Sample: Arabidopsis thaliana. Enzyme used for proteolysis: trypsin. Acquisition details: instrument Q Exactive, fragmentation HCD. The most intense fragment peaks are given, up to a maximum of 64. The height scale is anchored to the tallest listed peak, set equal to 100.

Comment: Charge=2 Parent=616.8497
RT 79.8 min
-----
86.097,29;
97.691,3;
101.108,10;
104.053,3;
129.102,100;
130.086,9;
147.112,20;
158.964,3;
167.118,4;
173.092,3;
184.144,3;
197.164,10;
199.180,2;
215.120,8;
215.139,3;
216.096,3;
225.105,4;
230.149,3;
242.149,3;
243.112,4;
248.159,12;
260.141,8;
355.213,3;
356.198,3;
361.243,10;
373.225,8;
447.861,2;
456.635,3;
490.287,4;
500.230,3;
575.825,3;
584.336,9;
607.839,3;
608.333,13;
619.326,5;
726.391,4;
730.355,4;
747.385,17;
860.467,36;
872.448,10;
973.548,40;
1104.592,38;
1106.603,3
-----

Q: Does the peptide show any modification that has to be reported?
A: Negative.

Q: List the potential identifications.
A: {"KMIIQEELTK": "99%"}

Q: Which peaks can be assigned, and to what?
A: 147.112: y1; 248.159: y2; 361.243: y3; 490.287: y4; 619.326: y5; 747.385: y6; 860.467: y7; 973.548: y8; 1104.592: y9; 260.141: b2; 373.225: b3; 872.448: b7; 129.102: y1-H2O; 130.086: y1-NH3; 230.149: y2-H2O; 730.355: y6-NH3; 243.112: b2-NH3; 355.213: b3-H2O; 356.198: b3-NH3; 101.108: a1; 607.839: prec-H2O^2+; 608.333: prec-NH3^2+; 215.139: int LT; 242.149: int IQ; 500.230: int IQEE; 86.097: immonium L/I; 104.053: immonium M

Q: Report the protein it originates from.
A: DEK domain-containing chromatin-associated protein 3 (DEK3, Q9SUA1), residues 723 to 732 (not unique: other genes encoding it, 4).

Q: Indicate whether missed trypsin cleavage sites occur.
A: Yes, 1: after K1.

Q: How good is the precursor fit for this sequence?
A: The m/z calculates to 616.8496, so the error is +0.2 ppm.